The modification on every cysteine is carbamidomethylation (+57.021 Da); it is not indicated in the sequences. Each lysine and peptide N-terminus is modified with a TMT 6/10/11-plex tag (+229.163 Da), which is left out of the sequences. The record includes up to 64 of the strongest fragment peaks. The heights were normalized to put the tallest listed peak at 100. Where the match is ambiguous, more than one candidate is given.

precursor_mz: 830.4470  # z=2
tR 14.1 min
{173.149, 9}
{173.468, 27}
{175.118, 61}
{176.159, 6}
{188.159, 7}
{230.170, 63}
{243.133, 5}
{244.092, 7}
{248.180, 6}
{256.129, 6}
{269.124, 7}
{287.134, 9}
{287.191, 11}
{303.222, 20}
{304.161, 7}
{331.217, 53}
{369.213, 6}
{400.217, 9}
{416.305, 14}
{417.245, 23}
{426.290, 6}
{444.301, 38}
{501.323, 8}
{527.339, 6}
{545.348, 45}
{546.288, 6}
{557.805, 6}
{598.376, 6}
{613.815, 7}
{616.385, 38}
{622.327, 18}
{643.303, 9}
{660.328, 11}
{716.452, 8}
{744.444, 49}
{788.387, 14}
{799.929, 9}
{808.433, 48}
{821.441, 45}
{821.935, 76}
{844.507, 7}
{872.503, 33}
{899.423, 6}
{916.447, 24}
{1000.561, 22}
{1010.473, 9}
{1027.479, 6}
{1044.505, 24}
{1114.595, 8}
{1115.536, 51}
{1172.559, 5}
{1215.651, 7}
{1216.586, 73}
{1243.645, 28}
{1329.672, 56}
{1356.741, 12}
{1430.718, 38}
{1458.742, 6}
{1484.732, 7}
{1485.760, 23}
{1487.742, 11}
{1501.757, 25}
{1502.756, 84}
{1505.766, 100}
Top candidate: TLTAQQQNELER - 99%
Modified residues: only the fixed ones | Formula: C66[13C]4H119N20[15N]O25 | Calculated monoisotopic mass: 1658.8791 Da | Precursor error: +0.2 ppm | Share of listed intensity explained: 69% | Backbone bonds with an ion: 11 of 11 | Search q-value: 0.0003 | Source protein: GYF domain-containing protein (CTHT_0064880, G0SG34) | Stretches of unproven order: none
Identified fragments:
- 821.935: precursor-NH3++
- 1216.586: y10
- 230.170: tag ion
- 175.118: y1
- 1329.672: y11
- 331.217: b1
- 1115.536: y9
- 744.444: b5
- 821.441: precursor-H2O++
- 545.348: b3
- 616.385: b4
- 444.301: b2
- 872.503: b6
- 1243.645: b9
- 1044.505: y8
- 916.447: y7
- 417.245: y3
- 1485.760: b11
- 1000.561: b7
- 303.222: a1
- 788.387: y6
- 416.305: a2
- 1356.741: b10
- 660.328: y5
- 287.134: y2-NH3
- 400.217: y3-NH3
- 643.303: y5-NH3
- 1114.595: b8
- 716.452: a5
- 844.507: a6
- 1215.651: a9
- 304.161: y2
- 244.092: internal NE
- 527.339: b3-H2O
- 426.290: b2-H2O
- 899.423: y7-NH3
- 598.376: b4-H2O
- 546.288: y4
- 1027.479: y8-NH3
- 243.133: internal EL

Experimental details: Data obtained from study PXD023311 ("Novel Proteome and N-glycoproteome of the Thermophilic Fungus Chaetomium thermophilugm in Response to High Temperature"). Taxon: Thermochaetoides thermophila. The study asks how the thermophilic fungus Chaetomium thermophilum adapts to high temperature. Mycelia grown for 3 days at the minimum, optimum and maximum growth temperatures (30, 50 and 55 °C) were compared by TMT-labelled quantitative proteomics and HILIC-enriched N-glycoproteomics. Recorded for this sample: strain: CGMCC 3.17990; material: mycelium; medium: CCM medium; time: 3 days growth; temperature: 30, 50 and 55 °C mixed in one TMT set; fraction: 7. The protease used was trypsin. Fragment spectra were generated by HCD and measured on Q Exactive Plus.